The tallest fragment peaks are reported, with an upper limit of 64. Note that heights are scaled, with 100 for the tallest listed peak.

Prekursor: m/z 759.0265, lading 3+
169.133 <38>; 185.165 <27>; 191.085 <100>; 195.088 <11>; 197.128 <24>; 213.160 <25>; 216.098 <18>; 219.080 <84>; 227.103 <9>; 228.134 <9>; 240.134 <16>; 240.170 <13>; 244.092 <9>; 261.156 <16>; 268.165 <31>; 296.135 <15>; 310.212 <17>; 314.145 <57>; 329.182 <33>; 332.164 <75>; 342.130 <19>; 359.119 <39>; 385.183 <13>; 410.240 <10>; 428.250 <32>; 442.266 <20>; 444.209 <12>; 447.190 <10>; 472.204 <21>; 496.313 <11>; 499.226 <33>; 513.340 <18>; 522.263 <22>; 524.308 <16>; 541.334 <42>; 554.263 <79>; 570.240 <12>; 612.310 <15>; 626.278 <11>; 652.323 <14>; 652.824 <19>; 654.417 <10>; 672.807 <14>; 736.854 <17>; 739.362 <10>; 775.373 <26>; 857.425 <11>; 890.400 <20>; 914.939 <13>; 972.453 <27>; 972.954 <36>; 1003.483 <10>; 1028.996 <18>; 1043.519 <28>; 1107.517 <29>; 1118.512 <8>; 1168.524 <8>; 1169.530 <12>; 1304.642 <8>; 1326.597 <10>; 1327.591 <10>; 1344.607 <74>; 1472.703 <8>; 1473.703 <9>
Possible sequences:
1. M(ox)AIDDAGIKPEDIDYINAHGT - 99%
Modified residues: oxidation on M1; Matched intensity: 58%; Bond coverage: 14 of 20; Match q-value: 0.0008; From protein: 3-oxoacyl-[acyl-carrier-protein] synthase 2 (Cthe_0932, A3DDY7); Location: 284-304; Protein's organism: Acetivibrio thermocellus; Neutral mass: 2274.058 Da; Order not fixed by the main ion series: M1-A2, A6-I8, P10-E11, H19-T21
Peaks accounted for:
m/z 314.145: y3
m/z 385.183: y4
m/z 499.226: y5
m/z 612.310: y6
m/z 775.373: y7
m/z 890.400: y8
m/z 1003.483: y9
m/z 1118.512: y10
m/z 1344.607: y12
m/z 672.807: y12(2+)
m/z 1472.703: y13
m/z 736.854: y13(2+)
m/z 857.425: y16(2+)
m/z 914.939: y17(2+)
m/z 972.453: y18(2+)
m/z 1028.996: y19(2+)
m/z 219.080: b2
m/z 332.164: b3
m/z 447.190: b4
m/z 296.135: y3-H2O
m/z 1326.597: y12-H2O
m/z 1327.591: y12-NH3
m/z 268.165: b3-CH4SO
m/z 626.278: b7-CH4SO
m/z 739.362: b8-CH4SO
m/z 972.954: b18-NH3(2+)
m/z 191.085: a2
m/z 195.088: int HG
m/z 227.103: int PE
m/z 228.134: int IN
m/z 244.092: int DAG
m/z 342.130: int PED
m/z 359.119: int DDAG
m/z 570.240: int PEDID
m/z 1473.703: y13 iso1

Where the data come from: Sample conditions: organism: SEM1b microbial consortium (Ruminiclostridium thermocellum, Coprothermobacter proteolyticus, Methanothermobacter thermautotrophicus and others); material: cells from culture; medium: spruce cellulose medium; time: 38 h. Digestion of the proteins employed trypsin. Instrument: Q Exactive, HCD.